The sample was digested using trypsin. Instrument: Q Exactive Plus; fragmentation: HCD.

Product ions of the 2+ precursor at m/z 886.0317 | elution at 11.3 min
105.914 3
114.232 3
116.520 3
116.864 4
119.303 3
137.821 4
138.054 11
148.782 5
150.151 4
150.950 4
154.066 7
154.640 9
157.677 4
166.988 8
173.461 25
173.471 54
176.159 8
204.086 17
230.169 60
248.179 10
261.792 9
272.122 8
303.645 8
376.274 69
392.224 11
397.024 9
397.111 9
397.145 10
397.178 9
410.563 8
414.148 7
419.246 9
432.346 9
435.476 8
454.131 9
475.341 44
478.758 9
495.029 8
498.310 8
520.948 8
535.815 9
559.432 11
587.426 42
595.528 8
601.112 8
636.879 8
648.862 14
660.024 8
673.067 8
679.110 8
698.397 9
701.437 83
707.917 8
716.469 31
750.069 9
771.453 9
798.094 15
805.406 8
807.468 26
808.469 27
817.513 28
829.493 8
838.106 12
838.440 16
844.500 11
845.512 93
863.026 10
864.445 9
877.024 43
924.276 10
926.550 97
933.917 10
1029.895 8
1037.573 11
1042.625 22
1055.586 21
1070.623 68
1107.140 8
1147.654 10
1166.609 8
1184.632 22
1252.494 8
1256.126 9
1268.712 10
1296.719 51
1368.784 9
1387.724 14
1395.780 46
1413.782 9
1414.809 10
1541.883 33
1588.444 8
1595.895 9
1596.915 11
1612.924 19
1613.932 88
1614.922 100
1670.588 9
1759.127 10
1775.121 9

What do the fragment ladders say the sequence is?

Precursor m/z 886.0317, charge 2+, neutral mass 1770.049 Da.

Here is the y series, read from the C-terminus and starting from water plus a proton (19.018):
y1 376.274: +357.256 = K(+229.16)
y2 475.341: +99.067 = V
y4 701.437: +226.096 = a gap, perhaps E + P
y5 829.493: +128.056 = Q
y6 926.550: +97.057 = P
y7 1055.586: +129.036 = E
y8 1184.632: +129.046 = E
MH+ minus the last y ion: 586.42 = K(+229.16) with the terminal +229.16

Reading the b ions from the N-terminus, with a proton (1.007) as the start:
b1 587.426: +586.419 = K(+229.16) with the terminal +229.16
b2 716.469: +129.043 = E
b3 845.512: +129.043 = E
b5 1070.623: +225.111 = a gap, perhaps P + Q
b7 1296.719: +226.096 = a gap, perhaps E + P
b8 1395.780: +99.061 = V
Last b ion to whole peptide (MH+, less water): 357.27 = K(+229.16)

Partial sequence: (tmt)-K(tmt)EEPQ{226.096}VK(tmt).

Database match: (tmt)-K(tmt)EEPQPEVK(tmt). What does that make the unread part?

226.096 = PE (calculated 226.095)
The peptide's calculated mass is 1770.050 Da.

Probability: 0.99
Explained peaks: {"230.17": "cleaved tag", "376.27": "y1", "475.34": "y2", "535.82": "b5^2+", "559.43": "a1", "587.43": "b1", "648.86": "b7^2+", "698.40": "b8^2+", "701.44": "y4", "716.47": "b2", "817.51": "a3", "829.49": "y5", "845.51": "b3", "877.02": "p-H2O^2+", "926.55": "y6", "1037.57": "y7-H2O", "1042.63": "a5", "1055.59": "y7", "1070.62": "b5", "1184.63": "y8", "1296.72": "b7", "1395.78": "b8"}